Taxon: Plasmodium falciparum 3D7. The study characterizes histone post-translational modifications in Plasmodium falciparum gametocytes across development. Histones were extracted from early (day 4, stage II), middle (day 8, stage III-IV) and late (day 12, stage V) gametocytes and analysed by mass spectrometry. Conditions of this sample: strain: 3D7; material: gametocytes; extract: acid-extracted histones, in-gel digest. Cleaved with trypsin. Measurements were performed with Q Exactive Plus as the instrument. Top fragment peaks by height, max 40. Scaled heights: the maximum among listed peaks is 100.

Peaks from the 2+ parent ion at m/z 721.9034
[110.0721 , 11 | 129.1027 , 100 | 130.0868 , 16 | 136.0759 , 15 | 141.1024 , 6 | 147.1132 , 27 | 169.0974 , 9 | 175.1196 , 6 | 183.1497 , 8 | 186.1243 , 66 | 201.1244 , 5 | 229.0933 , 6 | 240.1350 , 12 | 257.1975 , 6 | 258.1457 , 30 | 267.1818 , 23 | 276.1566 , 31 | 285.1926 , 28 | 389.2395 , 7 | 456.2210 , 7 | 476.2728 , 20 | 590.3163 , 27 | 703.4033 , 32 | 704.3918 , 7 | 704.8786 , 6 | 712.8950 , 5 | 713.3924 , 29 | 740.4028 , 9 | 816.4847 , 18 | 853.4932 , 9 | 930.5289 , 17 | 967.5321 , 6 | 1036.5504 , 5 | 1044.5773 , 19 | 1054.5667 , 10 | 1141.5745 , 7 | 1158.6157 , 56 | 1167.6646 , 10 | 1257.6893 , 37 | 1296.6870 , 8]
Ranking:
* GKVNNNLLNSIEK | 99%
PTMs: none
Formula: C61H107N19O21
Calculated mass: 1441.7889 Da
Share of listed intensity explained: 88%
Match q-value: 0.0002
Protein's organism: Plasmodium falciparum
Fragment assignments: y1-H2O at 129.1027, y1-NH3 at 130.0868, y1 at 147.1132, b2-NH3 at 169.0974, b2 at 186.1243, SI internal at 201.1244, NN internal at 229.0933, a3 at 257.1975, y2-H2O at 258.1457, b3-H2O at 267.1818, y2 at 276.1566, b3 at 285.1926, y3 at 389.2395, NNNL internal at 456.2210, y4 at 476.2728, y5 at 590.3163, y6 at 703.4033, prec-H2O²⁺ at 712.8950, prec-NH3²⁺ at 713.3924, b7 at 740.4028, y7 at 816.4847, b8 at 853.4932, y8 at 930.5289, b9 at 967.5321, b10-H2O at 1036.5504, y9 at 1044.5773, b10 at 1054.5667, y10 at 1158.6157, y11 at 1257.6893, b12 at 1296.6870